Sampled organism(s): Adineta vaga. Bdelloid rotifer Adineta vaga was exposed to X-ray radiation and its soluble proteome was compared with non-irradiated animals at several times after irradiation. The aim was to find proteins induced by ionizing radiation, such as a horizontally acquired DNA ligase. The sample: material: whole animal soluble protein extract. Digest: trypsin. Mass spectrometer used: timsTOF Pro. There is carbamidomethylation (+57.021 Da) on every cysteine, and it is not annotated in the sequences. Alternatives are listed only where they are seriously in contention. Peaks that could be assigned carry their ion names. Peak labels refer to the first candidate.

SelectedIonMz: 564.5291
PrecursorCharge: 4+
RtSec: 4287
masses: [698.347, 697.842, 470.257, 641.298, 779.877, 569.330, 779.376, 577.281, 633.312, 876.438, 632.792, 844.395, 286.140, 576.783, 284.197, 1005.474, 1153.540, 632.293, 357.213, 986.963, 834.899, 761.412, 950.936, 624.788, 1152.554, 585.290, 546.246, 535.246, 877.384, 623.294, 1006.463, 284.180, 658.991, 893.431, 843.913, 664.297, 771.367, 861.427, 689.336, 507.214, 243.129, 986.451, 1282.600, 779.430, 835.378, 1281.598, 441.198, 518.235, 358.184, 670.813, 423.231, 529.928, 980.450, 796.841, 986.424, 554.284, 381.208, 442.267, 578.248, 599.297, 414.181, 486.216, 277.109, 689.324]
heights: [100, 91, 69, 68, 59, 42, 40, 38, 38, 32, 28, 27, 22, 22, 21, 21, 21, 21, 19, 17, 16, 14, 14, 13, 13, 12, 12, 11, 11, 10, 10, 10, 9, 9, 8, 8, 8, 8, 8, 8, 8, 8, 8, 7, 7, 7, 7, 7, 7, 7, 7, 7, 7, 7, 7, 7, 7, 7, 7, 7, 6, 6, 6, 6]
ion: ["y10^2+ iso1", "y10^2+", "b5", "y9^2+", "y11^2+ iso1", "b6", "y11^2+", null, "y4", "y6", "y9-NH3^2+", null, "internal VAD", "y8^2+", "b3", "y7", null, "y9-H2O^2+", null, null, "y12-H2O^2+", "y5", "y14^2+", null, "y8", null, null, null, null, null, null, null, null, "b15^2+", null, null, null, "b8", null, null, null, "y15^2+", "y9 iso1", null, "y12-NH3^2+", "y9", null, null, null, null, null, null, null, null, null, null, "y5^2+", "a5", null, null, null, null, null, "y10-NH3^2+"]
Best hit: AIVADVEYLEFEDKYWHK 0.99
Formula: C107H151N23O31; Share of listed intensity explained: 68%; Backbone bonds with an ion: 13 of 17; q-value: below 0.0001; Measured neutral mass: 2254.087 Da